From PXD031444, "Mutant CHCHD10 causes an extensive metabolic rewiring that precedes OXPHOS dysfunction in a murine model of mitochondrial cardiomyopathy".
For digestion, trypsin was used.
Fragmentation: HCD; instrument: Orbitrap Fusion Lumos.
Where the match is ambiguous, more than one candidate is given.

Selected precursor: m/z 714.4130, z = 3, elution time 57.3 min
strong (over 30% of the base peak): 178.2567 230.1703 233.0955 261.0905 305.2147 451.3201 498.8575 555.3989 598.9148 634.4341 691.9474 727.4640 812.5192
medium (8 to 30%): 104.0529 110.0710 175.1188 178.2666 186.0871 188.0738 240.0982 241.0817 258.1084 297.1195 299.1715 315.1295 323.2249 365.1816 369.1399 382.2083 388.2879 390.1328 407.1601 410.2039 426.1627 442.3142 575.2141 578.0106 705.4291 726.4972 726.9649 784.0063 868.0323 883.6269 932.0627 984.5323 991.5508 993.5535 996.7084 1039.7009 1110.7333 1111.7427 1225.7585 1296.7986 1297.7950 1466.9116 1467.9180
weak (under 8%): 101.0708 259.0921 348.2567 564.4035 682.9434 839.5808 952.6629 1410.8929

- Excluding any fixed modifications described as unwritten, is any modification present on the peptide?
  Yes, this peptide has a TMTpro tag on K13 and a TMTpro tag on K14.

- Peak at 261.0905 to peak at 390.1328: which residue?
  The peaks are 129.0423 apart, matching glutamate (E) with residue mass 129.0426.

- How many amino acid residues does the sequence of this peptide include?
  A total of 14 residues.

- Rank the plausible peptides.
  MEEQGLADASLLK[+304.2071]K[+304.2071]
Posterior probability: 0.99

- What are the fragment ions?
  y1 (451.3201) | y2 (883.6269) | y2^2 (442.3142) | y3 (996.7084) | y3^2 (498.8575) | y4^2 (555.3989) | y5^2 (598.9148) | y6^2 (634.4341) | y7^2 (691.9474) | y8^2 (727.4640) | y9^2 (784.0063) | y10^2 (812.5192) | b2 (261.0905) | b3 (390.1328) | b5 (575.2141) | y7-H2O^2 (682.9434) | y11-NH3^2 (868.0323) | y12-H2O^2 (932.0627) | a2 (233.0955) | internal QG (186.0871) | internal EQ-H2O (240.0982) | internal EE-H2O (241.0817) | internal EQ (258.1084) | internal EE (259.0921) | internal EQG-H2O (297.1195) | internal QGL (299.1715) | internal EQG (315.1295) | imm Q (101.0708) | imm M (104.0529) | whole tag (305.2147)

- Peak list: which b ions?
  b2, b3 and b5.

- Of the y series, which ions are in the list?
  y1, y2, y3, y4, y5, y6, y7, y8, y9 and y10.